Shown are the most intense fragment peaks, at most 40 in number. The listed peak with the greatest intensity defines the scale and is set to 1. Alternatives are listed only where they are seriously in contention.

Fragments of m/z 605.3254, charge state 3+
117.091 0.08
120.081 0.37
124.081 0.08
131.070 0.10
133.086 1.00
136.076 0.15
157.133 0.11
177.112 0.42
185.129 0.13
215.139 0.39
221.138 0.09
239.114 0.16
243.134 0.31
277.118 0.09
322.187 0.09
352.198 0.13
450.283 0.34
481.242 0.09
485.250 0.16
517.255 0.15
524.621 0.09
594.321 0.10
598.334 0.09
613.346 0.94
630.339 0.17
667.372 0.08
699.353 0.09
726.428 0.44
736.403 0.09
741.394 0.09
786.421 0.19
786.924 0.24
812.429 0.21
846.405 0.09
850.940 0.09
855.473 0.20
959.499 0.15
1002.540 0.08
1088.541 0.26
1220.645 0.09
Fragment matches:
| m/z | ion |
|---|---|
| 613.346 | y4+ |
| 726.428 | y5+ |
| 215.139 | a2+ |
| 120.081 | immonium F |
| 450.283 | y3+ |
| 243.134 | b2+ |
| 1088.541 | b9+ |
| 786.924 | y12++ isotope |
| 812.429 | b7+ |
| 855.473 | y6+ |
| 786.421 | y12++ |
| 239.114 | int(TH) |
| 136.076 | immonium Y |
| 959.499 | b8+ |
| 352.198 | int(THL) |
| 594.321 | b5+ |
| 524.621 | y12+++ |
| 1220.645 | y9+ |
| 741.394 | b6+ |
| 850.940 | y13++ |
| 481.242 | b4+ |
| 277.118 | int(FE) |
| 1002.540 | y7+ |
| 667.372 | y10++ |
Ranked matches:
- IETHLFAFEIYFRK - confident
Mods: none; Molecular formula: C89H128N20O21; Share of listed intensity explained: 64%; Taxon: Homo sapiens

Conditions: The material is from Homo sapiens. Digestion: trypsin. Fragmented using HCD.